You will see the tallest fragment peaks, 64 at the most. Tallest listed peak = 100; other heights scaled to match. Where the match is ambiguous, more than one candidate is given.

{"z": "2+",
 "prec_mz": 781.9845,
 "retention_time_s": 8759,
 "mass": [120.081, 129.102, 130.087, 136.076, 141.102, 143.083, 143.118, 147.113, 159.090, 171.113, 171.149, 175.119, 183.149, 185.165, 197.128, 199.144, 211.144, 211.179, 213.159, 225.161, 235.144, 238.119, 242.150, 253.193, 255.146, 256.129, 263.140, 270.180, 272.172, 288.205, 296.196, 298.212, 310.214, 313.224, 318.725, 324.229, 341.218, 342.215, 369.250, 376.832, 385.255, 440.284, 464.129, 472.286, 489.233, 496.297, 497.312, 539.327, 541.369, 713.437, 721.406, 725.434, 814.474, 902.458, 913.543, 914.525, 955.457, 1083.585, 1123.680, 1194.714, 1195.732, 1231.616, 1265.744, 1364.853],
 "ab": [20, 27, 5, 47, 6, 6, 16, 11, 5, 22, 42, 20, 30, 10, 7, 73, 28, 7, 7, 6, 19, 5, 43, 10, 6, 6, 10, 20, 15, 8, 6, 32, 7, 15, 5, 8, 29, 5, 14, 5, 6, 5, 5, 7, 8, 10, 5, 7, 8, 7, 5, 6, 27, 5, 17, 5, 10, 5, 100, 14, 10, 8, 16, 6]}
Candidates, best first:
  VVVAAPLVTQLSLPR - confident, 99%
Mods: none
Chemical formula: C72H127N19O19
Theoretical neutral mass: 1561.9556 Da
Share of listed intensity explained: 65%
Source protein: Alpha-2-macroglobulin (PMI1851, B4EZT9)
Precursor neutral mass: 1561.954 Da
Fragment annotation:
int AA: 143.083
int VA-CO: 143.118
int VA: 171.113
a2: 171.149
y1: 175.119
int PL-CO: 183.149
int LV-CO: 185.165
b2: 199.144
int PL: 211.144
int LV: 213.159
int QL: 242.150
y2-NH3: 255.146
int VVA: 270.180
y2: 272.172
b3: 298.212
int PLV: 310.214
int VVAA: 341.218
b4: 369.250
y3: 385.255
b5: 440.284
y4: 472.286
y6: 713.437
y7: 814.474
y8: 913.543
y10: 1123.680
y11: 1194.714
y12: 1265.744
y13: 1364.853

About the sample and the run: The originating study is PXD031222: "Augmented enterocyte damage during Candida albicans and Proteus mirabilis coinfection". Species listed for the study: Candida albicans and Proteus mirabilis HI4320. Experimental condition: strain: HI4320; medium: KBM cell culture medium; treatment: none (unconditioned medium); time: 5 h. Digest: trypsin. Mass spectrometer: Q Exactive HF.